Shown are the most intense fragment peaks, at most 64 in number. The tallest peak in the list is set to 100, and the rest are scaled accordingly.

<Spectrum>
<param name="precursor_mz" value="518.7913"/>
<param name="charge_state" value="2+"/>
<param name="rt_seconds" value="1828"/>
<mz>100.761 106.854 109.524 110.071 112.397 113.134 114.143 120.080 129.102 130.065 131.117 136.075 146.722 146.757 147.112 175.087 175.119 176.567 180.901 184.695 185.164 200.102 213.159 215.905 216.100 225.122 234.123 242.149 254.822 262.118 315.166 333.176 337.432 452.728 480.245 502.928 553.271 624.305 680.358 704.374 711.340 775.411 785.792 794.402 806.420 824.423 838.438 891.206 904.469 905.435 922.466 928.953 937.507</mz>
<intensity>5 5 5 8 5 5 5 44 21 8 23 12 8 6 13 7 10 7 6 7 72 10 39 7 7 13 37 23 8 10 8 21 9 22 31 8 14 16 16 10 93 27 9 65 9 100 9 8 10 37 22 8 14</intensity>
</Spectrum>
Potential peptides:
1. VLLSATNYR | 0.99
Bond coverage: 6 of 8
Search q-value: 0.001
Source protein: YobI-like P-loop NTPase domain-containing protein (Fjoh_3146, A5FF60)
Measured neutral mass: 1035.568 Da
Residues the ladder does not order: T6-Y8
What each peak is: imm. Y at 136.08; y1 at 175.12; a2 at 185.16; b2 at 213.16; y4 at 553.27; y5 at 624.31; y6 at 711.34; y7-H2O at 806.42; y7 at 824.42; y8 at 937.51
Probably co-isolated: IQNSLFGEK, 2+, precursor 518.28. Ions: y1 at 147.11; b2 at 242.15; y3 at 333.18; y4 at 480.25; y6 at 680.36; y7 at 794.40; y8 at 922.47

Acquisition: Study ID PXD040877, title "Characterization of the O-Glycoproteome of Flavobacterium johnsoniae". Sample origin: Flavobacterium johnsoniae UW101. Sample conditions: strain: UW101; extract: SDS-PAGE gel bands, trypsin digest. Digestion enzyme: trypsin. Instrument for these spectra: Orbitrap Fusion Lumos.